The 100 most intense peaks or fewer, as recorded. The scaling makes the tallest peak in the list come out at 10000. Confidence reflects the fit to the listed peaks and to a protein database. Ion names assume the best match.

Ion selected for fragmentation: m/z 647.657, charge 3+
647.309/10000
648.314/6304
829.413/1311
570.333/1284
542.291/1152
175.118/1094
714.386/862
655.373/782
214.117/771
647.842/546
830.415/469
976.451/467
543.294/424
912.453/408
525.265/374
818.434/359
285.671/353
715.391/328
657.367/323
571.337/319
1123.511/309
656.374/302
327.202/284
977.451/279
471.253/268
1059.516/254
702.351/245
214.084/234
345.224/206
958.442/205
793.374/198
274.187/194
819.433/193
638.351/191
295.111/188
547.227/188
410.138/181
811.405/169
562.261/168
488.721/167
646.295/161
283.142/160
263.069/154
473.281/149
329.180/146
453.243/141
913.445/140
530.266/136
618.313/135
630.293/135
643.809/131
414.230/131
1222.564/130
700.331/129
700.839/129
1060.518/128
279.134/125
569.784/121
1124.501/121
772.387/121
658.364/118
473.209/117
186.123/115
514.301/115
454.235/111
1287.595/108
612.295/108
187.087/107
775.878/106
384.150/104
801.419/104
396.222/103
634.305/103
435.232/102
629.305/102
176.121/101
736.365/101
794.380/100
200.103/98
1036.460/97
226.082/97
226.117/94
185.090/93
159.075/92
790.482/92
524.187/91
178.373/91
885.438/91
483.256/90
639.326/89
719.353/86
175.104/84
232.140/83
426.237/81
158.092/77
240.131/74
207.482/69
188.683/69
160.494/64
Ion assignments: [(175.118, "y1"), (274.187, "y2"), (345.224, "y3"), (473.281, "y4"), (570.333, "y5"), (285.671, "y5²⁺"), (657.367, "y6"), (714.386, "y7"), (829.413, "y8"), (976.451, "y9"), (488.721, "y9²⁺"), (1123.511, "y10"), (562.261, "y10²⁺"), (700.331, "y12²⁺"), (214.117, "b2"), (327.202, "b3"), (414.230, "b4"), (471.253, "b5"), (542.291, "b6"), (655.373, "b7"), (818.434, "b8"), (158.092, "y1-NH3"), (811.405, "y8-H2O"), (912.453, "y9-CH4SO"), (958.442, "y9-H2O"), (1059.516, "y10-CH4SO"), (530.266, "y10-CH4SO²⁺"), (396.222, "b4-H2O"), (453.243, "b5-H2O"), (186.123, "a2"), (185.090, "internal-SP"), (200.103, "internal-QA"), (226.117, "internal-PQ"), (263.069, "internal-M(+15.99)D"), (295.111, "internal-FM(+15.99)"), (329.180, "internal-LSGA"), (410.138, "internal-FM(+15.99)D"), (176.121, "y1 isotope"), (543.294, "b6 isotope"), (571.337, "y5 isotope"), (656.374, "b7 isotope"), (658.364, "y6 isotope"), (700.839, "y12²⁺ isotope"), (715.391, "y7 isotope"), (819.433, "b8 isotope"), (830.415, "y8 isotope"), (977.451, "y9 isotope"), (1060.518, "y10-CH4SO isotope")]
Putative peptide: (+57.02)-VGLSGALYFM(+15.99)DGSPQAVR (prob. 0.65)

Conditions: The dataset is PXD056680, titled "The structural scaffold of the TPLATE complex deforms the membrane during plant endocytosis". The sample originates from Arabidopsis thaliana. Proteolysis: trypsin.